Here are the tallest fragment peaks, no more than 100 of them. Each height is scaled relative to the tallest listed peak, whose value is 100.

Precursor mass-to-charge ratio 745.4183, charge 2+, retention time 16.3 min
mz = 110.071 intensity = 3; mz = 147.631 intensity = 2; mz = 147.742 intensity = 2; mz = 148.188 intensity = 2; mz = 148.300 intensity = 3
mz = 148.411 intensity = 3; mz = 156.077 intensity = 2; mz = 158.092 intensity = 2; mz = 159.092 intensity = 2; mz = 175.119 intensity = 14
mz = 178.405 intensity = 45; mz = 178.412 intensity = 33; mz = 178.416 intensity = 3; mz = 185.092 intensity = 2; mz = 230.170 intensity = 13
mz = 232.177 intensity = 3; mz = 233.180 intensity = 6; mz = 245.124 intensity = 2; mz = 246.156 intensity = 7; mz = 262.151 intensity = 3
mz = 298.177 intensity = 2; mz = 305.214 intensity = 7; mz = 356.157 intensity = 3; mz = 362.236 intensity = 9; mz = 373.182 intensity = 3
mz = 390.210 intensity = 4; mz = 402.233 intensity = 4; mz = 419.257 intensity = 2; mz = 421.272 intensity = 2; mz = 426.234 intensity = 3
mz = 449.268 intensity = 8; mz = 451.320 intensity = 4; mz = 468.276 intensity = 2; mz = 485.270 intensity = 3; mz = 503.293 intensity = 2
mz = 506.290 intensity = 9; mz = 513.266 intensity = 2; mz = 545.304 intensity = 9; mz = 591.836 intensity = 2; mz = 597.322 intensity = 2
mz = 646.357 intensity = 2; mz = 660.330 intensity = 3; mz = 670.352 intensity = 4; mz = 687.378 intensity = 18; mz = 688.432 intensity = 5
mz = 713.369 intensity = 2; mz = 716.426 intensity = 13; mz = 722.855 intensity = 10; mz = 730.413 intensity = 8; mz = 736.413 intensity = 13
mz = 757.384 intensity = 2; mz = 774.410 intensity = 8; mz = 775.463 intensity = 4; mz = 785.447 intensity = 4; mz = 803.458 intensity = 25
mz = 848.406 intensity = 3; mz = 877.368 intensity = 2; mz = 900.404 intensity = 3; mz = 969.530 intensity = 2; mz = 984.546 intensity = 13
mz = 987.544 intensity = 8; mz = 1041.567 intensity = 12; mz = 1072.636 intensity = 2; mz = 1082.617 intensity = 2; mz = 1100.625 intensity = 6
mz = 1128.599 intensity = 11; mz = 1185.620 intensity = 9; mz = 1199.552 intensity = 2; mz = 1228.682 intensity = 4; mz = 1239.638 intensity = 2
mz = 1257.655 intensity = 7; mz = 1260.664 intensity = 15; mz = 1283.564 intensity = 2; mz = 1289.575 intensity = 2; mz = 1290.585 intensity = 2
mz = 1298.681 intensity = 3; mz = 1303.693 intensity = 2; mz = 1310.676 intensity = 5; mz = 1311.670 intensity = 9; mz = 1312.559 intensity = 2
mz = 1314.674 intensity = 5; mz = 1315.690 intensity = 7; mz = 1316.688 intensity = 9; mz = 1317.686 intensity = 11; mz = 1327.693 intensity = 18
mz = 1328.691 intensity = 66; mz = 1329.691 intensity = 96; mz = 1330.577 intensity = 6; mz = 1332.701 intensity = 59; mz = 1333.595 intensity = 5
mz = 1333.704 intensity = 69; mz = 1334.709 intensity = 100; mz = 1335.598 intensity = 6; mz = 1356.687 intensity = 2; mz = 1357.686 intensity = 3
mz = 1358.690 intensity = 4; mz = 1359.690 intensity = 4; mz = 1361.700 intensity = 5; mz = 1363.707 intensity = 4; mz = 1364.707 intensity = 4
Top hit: [TMTpro]-GSGPLSPSIQSR [almost certain, 99%]
Monoisotopic mass: 1488.8221 Da
Precursor error: -0.0 ppm
Intensity explained: 24%
Bond coverage: 9 of 11
Protein: Receptor-type tyrosine-protein phosphatase F (PTPRF, P10586)
Species: Homo sapiens
Peaks accounted for: 175.12 y1, 262.15 y2, 390.21 y3, 503.29 y4, 687.38 y6, 774.41 y7, 984.55 y9, 1041.57 y10, 1128.60 y11, 362.24 b1, 449.27 b2, 506.29 b3, 716.43 b5, 803.46 b6, 987.54 b8, 1100.63 b9, 1228.68 b10, 158.09 y1-NH3, 245.12 y2-NH3, 373.18 y3-NH3, 670.35 y6-NH3, 757.38 y7-NH3, 785.45 b6-H2O, 969.53 b8-H2O, 1082.62 b9-H2O, 1298.68 b11-NH3, 421.27 a2, 688.43 a5, 775.46 a6, 1072.64 a9, 736.41 precursor-H2O++, 298.18 int(PLS), 426.23 int(PSIQ), 513.27 int(PSIQS), 305.21 tag ion

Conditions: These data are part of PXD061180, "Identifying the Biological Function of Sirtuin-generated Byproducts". The sample was obtained from Homo sapiens. The sample: strain: HCT116; material: cell lysate; extract: soluble fraction after 48-58 °C heat gradient; multiplexed treatments: water control, O-acetyl-ADP-ribose, ADP-ribose, nicotinamide, NAD, AMP (1 mM each). Proteins were subjected to digestion with trypsin. Tandem mass spectra were obtained on Orbitrap Fusion Lumos by means of HCD fragmentation.